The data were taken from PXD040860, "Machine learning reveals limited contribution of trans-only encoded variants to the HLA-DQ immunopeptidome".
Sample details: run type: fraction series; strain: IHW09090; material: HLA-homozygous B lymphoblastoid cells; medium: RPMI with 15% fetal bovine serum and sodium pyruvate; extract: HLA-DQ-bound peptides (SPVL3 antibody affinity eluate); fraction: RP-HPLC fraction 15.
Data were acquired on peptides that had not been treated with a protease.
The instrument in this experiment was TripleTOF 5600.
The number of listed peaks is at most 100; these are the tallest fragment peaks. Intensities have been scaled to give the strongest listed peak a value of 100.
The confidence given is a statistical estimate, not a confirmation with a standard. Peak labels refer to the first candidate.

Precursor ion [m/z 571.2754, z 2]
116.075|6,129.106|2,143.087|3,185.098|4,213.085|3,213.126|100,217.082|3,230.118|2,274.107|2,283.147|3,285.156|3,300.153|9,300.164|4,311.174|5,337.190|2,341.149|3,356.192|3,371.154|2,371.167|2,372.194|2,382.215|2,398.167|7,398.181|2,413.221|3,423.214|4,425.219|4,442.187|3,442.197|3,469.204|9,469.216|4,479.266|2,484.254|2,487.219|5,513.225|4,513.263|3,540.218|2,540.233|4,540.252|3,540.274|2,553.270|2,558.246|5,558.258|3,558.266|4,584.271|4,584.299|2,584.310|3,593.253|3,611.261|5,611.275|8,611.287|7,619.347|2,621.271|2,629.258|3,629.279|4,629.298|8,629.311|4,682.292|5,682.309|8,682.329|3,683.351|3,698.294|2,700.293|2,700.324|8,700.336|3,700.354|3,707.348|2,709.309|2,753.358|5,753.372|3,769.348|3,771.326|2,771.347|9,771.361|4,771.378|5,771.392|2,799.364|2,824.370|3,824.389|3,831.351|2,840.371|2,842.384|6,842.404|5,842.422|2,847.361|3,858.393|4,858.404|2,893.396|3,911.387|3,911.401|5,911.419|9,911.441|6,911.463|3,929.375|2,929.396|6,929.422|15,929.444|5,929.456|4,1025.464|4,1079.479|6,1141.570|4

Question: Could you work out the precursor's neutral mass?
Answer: The value is 1140.536 Da, the product of (m/z − 1.00728) and 2.

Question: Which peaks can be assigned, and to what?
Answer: 213.13 (y(2)) | 929.42 (b(12)) | 911.42 (b(12)-H2O) | 469.20 (b(6)-H2O) | 300.15 (y(3)) | 682.31 (b(9)-H2O) | 700.32 (b(9)) | 611.28 (b(8)-H2O) | 629.30 (b(8)) | 398.17 (b(5)-H2O) | 116.08 (y(1)) | 753.36 (b(10)-H2O) | 487.22 (b(6)) | 558.25 (b(7)) | 842.40 (b(11)) | 540.23 (b(7)-H2O) | 771.36 (b(10)) | 285.16 (int AAAA) | 824.39 (b(11)-H2O) | 143.09 (b(2)) | 513.26 (y(6)) | 217.08 (int SE) | 341.15 (b(4)-H2O) | 584.30 (y(7)) | 230.12 (b(3)) | 274.11 (int SEG)

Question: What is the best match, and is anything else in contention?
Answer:
#1 AASEGAAAAAASPP (prob. 99%)

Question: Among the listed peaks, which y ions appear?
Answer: y1, y2, y3, y6 and y7.

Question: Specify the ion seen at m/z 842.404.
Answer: At m/z 842.404: b(11), corresponding to the first 11 residues (AASEGAAAAAA), charge 1+.

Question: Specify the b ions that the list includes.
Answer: b2, b3, b6, b7, b8, b9, b10, b11 and b12.